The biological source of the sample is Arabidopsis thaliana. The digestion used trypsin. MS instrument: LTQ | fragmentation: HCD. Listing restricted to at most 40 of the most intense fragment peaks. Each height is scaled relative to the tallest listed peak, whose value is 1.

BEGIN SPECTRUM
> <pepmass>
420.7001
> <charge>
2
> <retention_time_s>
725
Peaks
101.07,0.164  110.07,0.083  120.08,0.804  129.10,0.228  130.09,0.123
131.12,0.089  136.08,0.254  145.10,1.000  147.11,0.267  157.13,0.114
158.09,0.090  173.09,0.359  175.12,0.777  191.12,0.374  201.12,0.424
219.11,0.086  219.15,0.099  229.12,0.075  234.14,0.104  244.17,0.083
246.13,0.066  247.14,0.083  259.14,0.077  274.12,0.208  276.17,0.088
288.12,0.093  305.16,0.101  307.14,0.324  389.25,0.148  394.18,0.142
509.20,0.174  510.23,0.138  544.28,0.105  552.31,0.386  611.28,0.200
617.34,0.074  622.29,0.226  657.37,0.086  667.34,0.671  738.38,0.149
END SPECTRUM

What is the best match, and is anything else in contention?
AFIDC(cam)SK, probability 0.99

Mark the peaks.
m/z 120.08: Imm-F
m/z 191.12: a(2)
m/z 147.11: y(1)
m/z 129.10: y(1)-H2O
m/z 622.29: y(5)
m/z 509.20: y(4)
m/z 394.18: y(3)
m/z 130.09: y(1)-NH3
m/z 234.14: y(2)
m/z 219.11: b(2)